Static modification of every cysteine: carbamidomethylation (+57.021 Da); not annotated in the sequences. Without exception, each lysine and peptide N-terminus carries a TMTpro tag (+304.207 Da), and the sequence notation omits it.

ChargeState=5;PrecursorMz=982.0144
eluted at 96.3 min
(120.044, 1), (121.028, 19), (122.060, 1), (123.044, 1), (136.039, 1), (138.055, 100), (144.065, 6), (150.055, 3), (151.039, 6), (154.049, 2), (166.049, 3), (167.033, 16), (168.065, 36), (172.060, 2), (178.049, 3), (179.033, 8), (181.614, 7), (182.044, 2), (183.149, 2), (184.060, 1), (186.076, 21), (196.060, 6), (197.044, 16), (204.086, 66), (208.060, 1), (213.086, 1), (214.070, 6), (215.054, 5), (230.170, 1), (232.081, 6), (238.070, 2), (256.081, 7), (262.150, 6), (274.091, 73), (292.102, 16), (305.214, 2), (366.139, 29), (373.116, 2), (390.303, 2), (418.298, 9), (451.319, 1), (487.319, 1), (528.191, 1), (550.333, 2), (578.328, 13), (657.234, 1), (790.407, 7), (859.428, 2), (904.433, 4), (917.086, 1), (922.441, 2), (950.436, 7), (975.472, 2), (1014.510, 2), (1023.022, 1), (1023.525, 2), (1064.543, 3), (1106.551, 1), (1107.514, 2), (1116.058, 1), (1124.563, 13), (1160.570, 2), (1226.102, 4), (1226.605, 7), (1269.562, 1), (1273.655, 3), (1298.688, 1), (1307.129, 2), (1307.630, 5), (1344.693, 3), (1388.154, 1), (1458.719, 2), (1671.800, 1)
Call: LCPDCPLLAPLN(+2861.00)DSR (very likely)
Elemental formula: C190[13C]7H322N30[15N]2O106S2 | Precursor error: -1.0 ppm | Cleavages seen: 8 of 14 | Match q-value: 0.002 | Source protein: Alpha-2-HS-glycoprotein (AHSG, P12763) | Observed mass: 4905.036 Da | Order taken from the database: P3-D4, P6-L7, P10-D13, S14-R15
Matched peaks: 138.055 -> ox HexNAc fragment | 144.065 -> ox HexNAc fragment | 168.065 -> ox HexNAc-2H2O | 186.076 -> ox HexNAc-H2O | 204.086 -> ox HexNAc | 213.086 -> int PD | 262.150 -> y2 | 274.091 -> ox NeuAc-H2O | 292.102 -> ox NeuAc | 305.214 -> tag ion | 366.139 -> ox HexHexNAc | 373.116 -> int CPD | 390.303 -> a1 | 418.298 -> b1 | 528.191 -> ox Hex2HexNAc | 550.333 -> a2 | 578.328 -> b2 | 657.234 -> ox HexHexNAcNeuAc | 790.407 -> b4 | 922.441 -> a5 | 950.436 -> b5 | 1023.022 -> Y0++ | 1023.525 -> Y0++ isotope | 1124.563 -> Y1++ | 1160.570 -> b7 | 1226.102 -> Y2++ | 1226.605 -> Y2++ isotope | 1273.655 -> b8 | 1307.129 -> Y3++ | 1307.630 -> Y3++ isotope | 1344.693 -> b9 | 1388.154 -> Y4++

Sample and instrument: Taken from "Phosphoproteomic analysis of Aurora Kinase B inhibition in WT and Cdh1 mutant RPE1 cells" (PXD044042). The sample was taken from Homo sapiens. The proteins underwent trypsin digestion. Spectra from Orbitrap Eclipse, fragmentation method HCD.